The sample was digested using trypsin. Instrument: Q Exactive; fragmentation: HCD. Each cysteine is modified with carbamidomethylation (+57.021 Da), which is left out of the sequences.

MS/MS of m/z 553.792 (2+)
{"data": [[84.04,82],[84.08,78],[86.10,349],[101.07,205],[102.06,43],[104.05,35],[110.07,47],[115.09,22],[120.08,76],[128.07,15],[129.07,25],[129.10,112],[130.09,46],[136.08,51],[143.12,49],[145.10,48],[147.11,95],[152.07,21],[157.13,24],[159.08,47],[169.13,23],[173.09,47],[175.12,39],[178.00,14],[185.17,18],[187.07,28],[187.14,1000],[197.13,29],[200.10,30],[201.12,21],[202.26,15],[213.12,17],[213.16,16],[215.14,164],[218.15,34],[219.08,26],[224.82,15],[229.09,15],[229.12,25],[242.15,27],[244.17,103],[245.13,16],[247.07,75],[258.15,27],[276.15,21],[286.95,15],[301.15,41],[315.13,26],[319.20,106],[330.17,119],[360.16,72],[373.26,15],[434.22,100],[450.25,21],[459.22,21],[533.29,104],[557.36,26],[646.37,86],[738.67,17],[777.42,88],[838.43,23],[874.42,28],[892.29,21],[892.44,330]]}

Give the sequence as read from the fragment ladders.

For precursor m/z 553.792 and charge 2+: neutral mass 1105.569 Da.

y series read C-terminus first; origin at water plus a proton (19.018):
y1 147.11: +128.09 = K
y2 218.15: +71.04 = A
y3 319.20: +101.05 = T
y4 434.22: +115.02 = D
y5 533.29: +99.07 = V
y6 646.37: +113.08 = L/I
y7 777.42: +131.05 = M
y8 892.44: +115.02 = D
Gap between the last y ion and the whole peptide (MH+): 214.14 = a gap that fits L/I + T (order open)

Starting from a proton (1.007), the b series reads from the N-terminus:
b2 215.14: +214.13 = a gap that fits L/I + T (order open)
b3 330.17: +115.03 = D

Partial sequence: <gap 214.13>DMLVDTAK. L is written for L/I.

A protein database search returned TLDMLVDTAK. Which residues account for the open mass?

214.13 Da is TL, whose residues add up to 214.132.
The peptide's calculated mass is 1105.569 Da.

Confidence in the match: near certain, 99%
Labelled peaks: 147.11: y1+ | 218.15: y2+ | 319.20: y3+ | 434.22: y4+ | 533.29: y5+ | 646.37: y6+ | 777.42: y7+ | 892.44: y8+ | 215.14: b2+ | 330.17: b3+ | 129.10: y1-H2O+ | 130.09: y1-NH3+ | 201.12: y2-NH3+ | 258.15: y5-H2O++ | 197.13: b2-H2O+ | 187.14: a2+ | 145.10: int. TA-CO | 173.09: int. TA | 185.17: int. LV-CO | 213.16: int. LV | 219.08: int. DM-CO | 229.12: int. LD | 245.13: int. ML | 247.07: int. DM | 360.16: int. LDM | 84.08: imm(K-NH3) | 86.10: imm(L/I) | 104.05: imm(M)